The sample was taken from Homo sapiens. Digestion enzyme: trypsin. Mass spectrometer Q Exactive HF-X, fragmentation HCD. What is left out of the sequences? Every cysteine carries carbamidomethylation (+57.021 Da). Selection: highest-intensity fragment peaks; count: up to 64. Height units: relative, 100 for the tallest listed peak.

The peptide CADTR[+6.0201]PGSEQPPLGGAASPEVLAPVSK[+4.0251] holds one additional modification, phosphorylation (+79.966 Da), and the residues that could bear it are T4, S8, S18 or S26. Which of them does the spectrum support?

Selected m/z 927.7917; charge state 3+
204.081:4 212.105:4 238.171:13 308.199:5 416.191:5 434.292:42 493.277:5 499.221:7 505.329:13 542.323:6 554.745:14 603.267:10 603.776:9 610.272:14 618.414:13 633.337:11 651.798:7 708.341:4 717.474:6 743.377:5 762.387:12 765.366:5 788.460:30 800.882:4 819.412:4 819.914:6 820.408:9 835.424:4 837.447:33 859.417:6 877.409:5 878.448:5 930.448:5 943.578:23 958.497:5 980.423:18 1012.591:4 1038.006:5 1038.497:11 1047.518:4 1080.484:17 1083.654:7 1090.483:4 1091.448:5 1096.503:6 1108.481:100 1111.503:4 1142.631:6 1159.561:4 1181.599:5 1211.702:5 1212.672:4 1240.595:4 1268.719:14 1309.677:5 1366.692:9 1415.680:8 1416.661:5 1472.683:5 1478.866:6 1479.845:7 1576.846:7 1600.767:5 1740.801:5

Localization to S18 is in line with y2 at 238.171, y4 at 434.292 and y9 at 943.578; localization to S26 is not. Checked against y17++ at 837.447, b9 at 980.423 and b10 at 1108.481: S18 fits, no fit for S8. When tested against y17++ at 837.447, b9 at 980.423 and b10 at 1108.481, the placement at S18 holds and the placement at T4 does not. It is on S18, making the peptide CADTR[+6.0201]PGSEQPPLGGAAS[+79.9663]PEVLAPVSK[+4.0251].

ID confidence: confident, 99%
Identified fragments:
204.08: a2
238.17: y2
308.20: int. PPL
434.29: y4
493.28: int. PPLGGA
505.33: y5
542.32: y11-H3PO4++
554.75: b10++
603.27: b11++
610.27: b5
618.41: y6
651.80: b12++
708.34: b13++
717.47: y7
765.37: b15++
788.46: y17-H3PO4++
800.88: b16++
837.45: y17++
943.58: y9
980.42: b9
1012.59: y10-H3PO4
1080.48: a10
1090.48: b10-H2O
1091.45: b10-NH3
1108.48: b10
1211.70: y13-H3PO4
1268.72: y14-H3PO4
1309.68: y13
1366.69: y14
1415.68: b13
1472.68: b14
1478.87: y16-H3PO4
1576.85: y16
1600.77: b16
1740.80: b18-H3PO4